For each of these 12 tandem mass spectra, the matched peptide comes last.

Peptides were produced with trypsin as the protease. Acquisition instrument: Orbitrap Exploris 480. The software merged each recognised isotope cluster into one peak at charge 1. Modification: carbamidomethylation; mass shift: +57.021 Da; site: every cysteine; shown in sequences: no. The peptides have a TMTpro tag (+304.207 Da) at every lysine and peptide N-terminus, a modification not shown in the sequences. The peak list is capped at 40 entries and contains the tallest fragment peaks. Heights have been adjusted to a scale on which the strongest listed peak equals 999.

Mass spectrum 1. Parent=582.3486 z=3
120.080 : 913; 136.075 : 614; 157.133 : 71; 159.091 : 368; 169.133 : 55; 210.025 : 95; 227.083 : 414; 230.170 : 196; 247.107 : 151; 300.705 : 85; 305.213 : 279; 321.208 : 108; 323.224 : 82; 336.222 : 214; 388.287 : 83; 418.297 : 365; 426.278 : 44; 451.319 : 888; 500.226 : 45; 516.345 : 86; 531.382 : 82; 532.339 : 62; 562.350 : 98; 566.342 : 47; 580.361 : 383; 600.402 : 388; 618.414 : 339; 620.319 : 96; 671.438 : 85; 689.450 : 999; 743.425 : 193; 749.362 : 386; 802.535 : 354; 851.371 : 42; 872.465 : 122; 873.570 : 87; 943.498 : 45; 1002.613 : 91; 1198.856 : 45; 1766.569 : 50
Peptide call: LISALAEYEK (99%)
Chemical formula: C68[13C]14H135N13[15N]4O23
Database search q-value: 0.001
Precursor neutral mass: 1744.024 Da
Peak labels:
mz,ion
136.075,Imm-Y
305.213,cleaved tag
418.297,b1
451.319,y1
531.382,b2
562.350,y2-H2O
580.361,y2
600.402,b3-H2O
618.414,b3
671.438,b4-H2O
689.450,b4
743.425,y3
802.535,b5
872.465,y4
873.570,b6
943.498,y5
1002.613,b7

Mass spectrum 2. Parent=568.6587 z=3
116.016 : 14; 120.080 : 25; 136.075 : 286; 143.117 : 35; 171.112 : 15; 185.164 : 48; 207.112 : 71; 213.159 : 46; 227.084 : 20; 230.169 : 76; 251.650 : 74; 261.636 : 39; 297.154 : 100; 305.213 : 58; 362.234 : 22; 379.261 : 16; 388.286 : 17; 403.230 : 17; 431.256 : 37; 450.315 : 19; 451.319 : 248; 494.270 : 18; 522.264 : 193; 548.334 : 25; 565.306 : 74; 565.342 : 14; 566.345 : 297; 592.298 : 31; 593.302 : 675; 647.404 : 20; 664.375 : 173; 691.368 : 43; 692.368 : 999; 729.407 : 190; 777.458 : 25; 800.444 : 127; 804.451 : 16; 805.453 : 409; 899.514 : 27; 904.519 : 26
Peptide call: GCAVLVAYDK (99%)
Chemical formula: C64[13C]14H128N14[15N]4O21S
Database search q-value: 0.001
Precursor neutral mass: 1702.954 Da
Peak labels:
mz,ion
136.075,Imm-Y
143.117,internal AV-CO
171.112,internal AV
185.164,internal VL-CO
213.159,internal VL
305.213,cleaved tag
362.234,b1
451.319,y1
494.270,a2
522.264,b2
548.334,y2-H2O
565.306,a3
566.345,y2
593.302,b3
664.375,a4
692.368,b4
729.407,y3
777.458,a5
800.444,y4
805.453,b5
899.514,y5
904.519,b6

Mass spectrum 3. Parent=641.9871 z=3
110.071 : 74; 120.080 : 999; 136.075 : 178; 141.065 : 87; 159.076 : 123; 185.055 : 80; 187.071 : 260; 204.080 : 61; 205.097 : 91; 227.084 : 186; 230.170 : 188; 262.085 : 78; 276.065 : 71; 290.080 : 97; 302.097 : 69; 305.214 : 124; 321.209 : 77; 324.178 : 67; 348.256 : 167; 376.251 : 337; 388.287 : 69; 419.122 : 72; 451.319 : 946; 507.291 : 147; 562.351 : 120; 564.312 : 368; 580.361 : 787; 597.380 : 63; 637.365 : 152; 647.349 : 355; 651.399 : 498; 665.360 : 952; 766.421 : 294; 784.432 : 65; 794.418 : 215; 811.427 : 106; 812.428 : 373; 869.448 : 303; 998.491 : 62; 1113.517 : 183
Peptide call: AMGTFGEDCAEK (99%)
Chemical formula: C69[13C]14H132N16[15N]4O27S2
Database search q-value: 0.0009
Precursor neutral mass: 1922.939 Da
Peak labels:
mz,ion
120.080,Imm-F
141.065,internal GT-H2O
159.076,internal GT
187.071,internal GE
205.097,internal FG
276.065,internal DC
302.097,internal GED
305.214,cleaved tag
348.256,a1
376.251,b1
451.319,y1
507.291,b2
562.351,y2-H2O
564.312,b3
580.361,y2
637.365,a4
647.349,b4-H2O
651.399,y3
665.360,b4
784.432,a5
794.418,b5-H2O
811.427,y4
812.428,b5
869.448,b6
998.491,b7
1113.517,b8

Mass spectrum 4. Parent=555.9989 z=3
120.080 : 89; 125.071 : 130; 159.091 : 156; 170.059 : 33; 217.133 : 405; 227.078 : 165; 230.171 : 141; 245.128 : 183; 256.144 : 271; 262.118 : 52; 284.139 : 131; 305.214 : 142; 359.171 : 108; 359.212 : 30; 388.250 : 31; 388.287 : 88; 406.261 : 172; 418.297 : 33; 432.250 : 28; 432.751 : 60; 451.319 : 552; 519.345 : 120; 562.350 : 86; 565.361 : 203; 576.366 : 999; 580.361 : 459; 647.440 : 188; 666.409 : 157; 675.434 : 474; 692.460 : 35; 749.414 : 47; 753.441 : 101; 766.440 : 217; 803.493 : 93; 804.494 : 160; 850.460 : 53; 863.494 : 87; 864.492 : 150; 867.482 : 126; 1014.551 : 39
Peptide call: TIGVQPWEK (99%)
Chemical formula: C65[13C]14H126N14[15N]4O20
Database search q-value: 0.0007
Precursor neutral mass: 1664.975 Da
Peak labels:
mz,ion
159.091,Imm-W
256.144,internal PW-CO
284.139,internal PW
305.214,cleaved tag
406.261,b1
432.250,y4^2+
451.319,y1
519.345,b2
562.350,y2-H2O
576.366,b3
580.361,y2
647.440,a4
675.434,b4
749.414,y3-NH3
766.440,y3
803.493,b5
863.494,y4

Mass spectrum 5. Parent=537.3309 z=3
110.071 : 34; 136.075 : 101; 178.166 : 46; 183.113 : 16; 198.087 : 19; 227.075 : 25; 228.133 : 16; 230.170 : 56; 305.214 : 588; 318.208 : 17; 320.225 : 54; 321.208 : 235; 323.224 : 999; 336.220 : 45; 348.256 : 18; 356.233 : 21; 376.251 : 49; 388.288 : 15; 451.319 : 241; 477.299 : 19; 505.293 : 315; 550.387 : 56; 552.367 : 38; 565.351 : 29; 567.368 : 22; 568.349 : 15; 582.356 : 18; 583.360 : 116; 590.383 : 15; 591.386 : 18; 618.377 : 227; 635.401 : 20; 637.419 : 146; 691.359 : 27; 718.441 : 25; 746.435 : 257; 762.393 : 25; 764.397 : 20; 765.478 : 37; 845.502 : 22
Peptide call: AEIQVQSVK (99%)
Chemical formula: C59[13C]14H126N14[15N]4O21
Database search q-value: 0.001
Precursor neutral mass: 1608.971 Da
Peak labels:
mz,ion
305.214,cleaved tag
348.256,a1
376.251,b1
451.319,y1
477.299,a2
505.293,b2
550.387,y2
590.383,a3
618.377,b3
637.419,y3
718.441,a4
746.435,b4
765.478,y4
845.502,b5

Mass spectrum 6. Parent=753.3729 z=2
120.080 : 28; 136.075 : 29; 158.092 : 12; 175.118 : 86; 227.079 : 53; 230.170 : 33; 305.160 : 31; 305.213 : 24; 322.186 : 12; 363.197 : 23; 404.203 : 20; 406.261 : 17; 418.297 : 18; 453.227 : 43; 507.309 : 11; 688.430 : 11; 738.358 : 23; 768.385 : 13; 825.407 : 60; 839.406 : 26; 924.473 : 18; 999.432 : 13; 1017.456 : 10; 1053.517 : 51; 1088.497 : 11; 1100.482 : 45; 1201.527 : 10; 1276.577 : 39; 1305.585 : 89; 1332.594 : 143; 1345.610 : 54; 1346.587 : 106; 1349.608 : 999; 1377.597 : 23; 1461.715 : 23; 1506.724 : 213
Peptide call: TTCTGVEMFR (99%)
Chemical formula: C57[13C]7H105N15[15N]2O20S2
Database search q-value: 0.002
Precursor neutral mass: 1504.731 Da
Peak labels:
mz,ion
120.080,Imm-F
158.092,y1-NH3
175.118,y1
305.160,y2-NH3
305.213,cleaved tag
322.186,y2
406.261,b1
453.227,y3
507.309,b2
738.358,y6
768.385,b4
825.407,b5
839.406,y7
924.473,b6
999.432,y8
1053.517,b7
1100.482,y9

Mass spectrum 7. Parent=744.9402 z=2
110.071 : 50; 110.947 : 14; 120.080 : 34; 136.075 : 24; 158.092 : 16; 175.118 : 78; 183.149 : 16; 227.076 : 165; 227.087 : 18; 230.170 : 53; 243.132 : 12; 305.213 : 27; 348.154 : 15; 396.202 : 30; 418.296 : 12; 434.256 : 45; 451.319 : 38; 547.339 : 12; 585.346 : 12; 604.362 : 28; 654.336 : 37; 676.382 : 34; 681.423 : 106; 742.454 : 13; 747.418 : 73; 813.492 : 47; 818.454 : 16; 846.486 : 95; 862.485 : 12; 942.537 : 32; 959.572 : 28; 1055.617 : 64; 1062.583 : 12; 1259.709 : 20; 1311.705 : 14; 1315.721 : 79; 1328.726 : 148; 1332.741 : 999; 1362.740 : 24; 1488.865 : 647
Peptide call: ELEAVIQQVR (99%)
Chemical formula: C59[13C]7H114N16[15N]2O20
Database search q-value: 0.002
Precursor neutral mass: 1487.866 Da
Peak labels:
mz,ion
158.092,y1-NH3
175.118,y1
305.213,cleaved tag
434.256,b1
547.339,b2
676.382,b3
742.454,y6
747.418,b4
813.492,y7
846.486,b5
942.537,y8
959.572,b6
1055.617,y9
1488.865,p

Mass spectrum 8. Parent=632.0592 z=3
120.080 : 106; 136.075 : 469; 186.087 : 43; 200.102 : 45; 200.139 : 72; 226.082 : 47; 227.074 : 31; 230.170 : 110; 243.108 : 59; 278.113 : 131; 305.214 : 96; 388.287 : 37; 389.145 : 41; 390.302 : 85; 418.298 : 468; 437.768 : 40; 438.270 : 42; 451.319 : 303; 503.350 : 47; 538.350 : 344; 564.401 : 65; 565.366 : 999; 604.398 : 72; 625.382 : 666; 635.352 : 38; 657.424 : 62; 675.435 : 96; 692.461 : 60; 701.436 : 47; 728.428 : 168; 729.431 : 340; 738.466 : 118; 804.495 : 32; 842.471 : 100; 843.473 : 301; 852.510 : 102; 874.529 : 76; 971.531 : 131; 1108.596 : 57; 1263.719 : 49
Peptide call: VVTAQALGGTGALK (90%)
Chemical formula: C72[13C]14H150N18[15N]4O24
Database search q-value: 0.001
Precursor neutral mass: 1893.156 Da
Peak labels:
mz,ion
305.214,cleaved tag
451.319,y1
503.350,b2
564.401,y2
604.398,b3
657.424,b4-H2O
675.435,b4
692.461,y4
874.529,b6

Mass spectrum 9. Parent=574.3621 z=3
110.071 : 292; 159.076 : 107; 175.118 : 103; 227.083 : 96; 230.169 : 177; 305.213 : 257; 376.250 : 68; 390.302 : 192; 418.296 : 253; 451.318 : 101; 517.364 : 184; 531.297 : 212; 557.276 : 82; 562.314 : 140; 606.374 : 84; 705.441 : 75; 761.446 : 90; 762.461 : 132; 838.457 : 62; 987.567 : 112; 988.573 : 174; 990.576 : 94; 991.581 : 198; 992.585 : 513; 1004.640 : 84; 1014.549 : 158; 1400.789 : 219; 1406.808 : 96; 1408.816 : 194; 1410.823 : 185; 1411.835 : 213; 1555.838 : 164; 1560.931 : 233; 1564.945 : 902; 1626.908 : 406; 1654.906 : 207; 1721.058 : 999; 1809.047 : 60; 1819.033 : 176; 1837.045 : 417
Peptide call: AADYLKK (90%)
Chemical formula: C61[13C]21H136N12[15N]6O20
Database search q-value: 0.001
Precursor neutral mass: 1720.064 Da
Peak labels:
mz,ion
305.213,cleaved tag
376.250,b1
451.318,y1
562.314,b3
838.457,b5

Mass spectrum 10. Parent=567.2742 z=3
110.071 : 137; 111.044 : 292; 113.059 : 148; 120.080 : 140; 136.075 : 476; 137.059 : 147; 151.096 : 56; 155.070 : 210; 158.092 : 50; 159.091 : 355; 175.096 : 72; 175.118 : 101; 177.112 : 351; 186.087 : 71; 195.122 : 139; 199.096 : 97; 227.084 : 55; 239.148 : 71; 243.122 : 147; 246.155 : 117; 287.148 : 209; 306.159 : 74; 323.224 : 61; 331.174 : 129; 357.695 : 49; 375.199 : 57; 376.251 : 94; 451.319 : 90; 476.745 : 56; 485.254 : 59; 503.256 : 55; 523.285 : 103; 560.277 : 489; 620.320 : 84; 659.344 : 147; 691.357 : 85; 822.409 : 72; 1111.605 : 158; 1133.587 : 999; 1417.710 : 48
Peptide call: AM(+15.99)WEQELGEMR (90%)
Chemical formula: C66[13C]7H115N17[15N]2O23S2
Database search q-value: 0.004
Precursor neutral mass: 1698.801 Da
Peak labels:
mz,ion
158.092,y1-NH3
159.091,Imm-W
175.118,y1
306.159,y2
376.251,b1
523.285,b2
691.357,b3-H2O

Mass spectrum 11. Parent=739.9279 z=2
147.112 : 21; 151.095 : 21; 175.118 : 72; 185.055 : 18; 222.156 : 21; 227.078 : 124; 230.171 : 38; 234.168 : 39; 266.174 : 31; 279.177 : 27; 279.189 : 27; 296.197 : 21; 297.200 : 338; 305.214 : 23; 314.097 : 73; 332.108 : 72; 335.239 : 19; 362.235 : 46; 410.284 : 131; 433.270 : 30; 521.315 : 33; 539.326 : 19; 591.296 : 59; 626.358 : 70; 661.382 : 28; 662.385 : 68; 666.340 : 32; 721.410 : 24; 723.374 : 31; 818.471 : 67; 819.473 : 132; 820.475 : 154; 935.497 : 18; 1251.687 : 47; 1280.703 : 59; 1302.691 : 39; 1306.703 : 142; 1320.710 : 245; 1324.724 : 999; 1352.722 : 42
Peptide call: GALDVGATTITR (90%)
Chemical formula: C57[13C]7H112N16[15N]2O21
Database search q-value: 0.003
Precursor neutral mass: 1477.841 Da
Peak labels:
mz,ion
175.118,y1
305.214,cleaved tag
362.235,b1
433.270,b2
661.382,b4
662.385,y6
818.471,y8

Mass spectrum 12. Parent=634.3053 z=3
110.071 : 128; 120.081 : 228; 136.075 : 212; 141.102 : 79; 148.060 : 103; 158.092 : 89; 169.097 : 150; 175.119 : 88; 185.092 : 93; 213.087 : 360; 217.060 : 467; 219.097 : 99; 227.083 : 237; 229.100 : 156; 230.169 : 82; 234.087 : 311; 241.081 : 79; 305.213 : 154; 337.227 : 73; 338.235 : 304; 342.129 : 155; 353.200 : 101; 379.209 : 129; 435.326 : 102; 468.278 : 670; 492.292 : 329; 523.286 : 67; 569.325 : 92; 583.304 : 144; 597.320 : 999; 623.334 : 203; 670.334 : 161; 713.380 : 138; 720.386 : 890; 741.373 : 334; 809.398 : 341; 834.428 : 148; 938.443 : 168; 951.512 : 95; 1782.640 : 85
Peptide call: YEPDEENPMLGFR (99%)
Chemical formula: C78[13C]7H126N18[15N]2O27S
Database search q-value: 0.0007
Precursor neutral mass: 1899.894 Da
Peak labels:
mz,ion
120.081,Imm-F
136.075,Imm-Y
158.092,y1-NH3
175.119,y1
185.092,internal PD-CO
213.087,internal PD
229.100,internal PM
305.213,cleaved tag
342.129,internal EPD
379.209,y3
468.278,b1
492.292,y4
569.325,a2
597.320,b2
623.334,y5
720.386,y6
809.398,b4
834.428,y7
938.443,b5